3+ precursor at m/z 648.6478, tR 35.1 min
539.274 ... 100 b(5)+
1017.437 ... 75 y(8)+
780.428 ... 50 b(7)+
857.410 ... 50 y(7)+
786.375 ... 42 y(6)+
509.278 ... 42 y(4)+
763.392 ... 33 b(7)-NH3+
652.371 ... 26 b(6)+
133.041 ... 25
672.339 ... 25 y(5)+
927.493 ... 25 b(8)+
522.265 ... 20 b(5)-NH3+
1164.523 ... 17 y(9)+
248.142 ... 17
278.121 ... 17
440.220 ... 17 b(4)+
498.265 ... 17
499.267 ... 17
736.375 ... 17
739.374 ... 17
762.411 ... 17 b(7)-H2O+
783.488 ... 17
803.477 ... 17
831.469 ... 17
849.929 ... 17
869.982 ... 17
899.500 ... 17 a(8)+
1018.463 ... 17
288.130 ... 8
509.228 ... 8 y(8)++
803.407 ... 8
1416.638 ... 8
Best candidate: NPLDVLQFC(cam)ANYFNTK
Chance of being right: 0.99
Formula: C88H130N22O26S | Monoisotopic mass: 1942.9247 Da | Mass error: -1.6 ppm | Intensity explained: 69% | Backbone bonds with an ion: 9 of 15 | Measured neutral mass: 1942.922 Da | Residues the ladder does not order: N1-D4, F13-K16

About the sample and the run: Sample conditions: organism: Schwanniomyces etchellsii; strain: CECT 11406; material: yeast cells. Digestion enzyme: trypsin. Analysis was carried out on TripleTOF 6600+.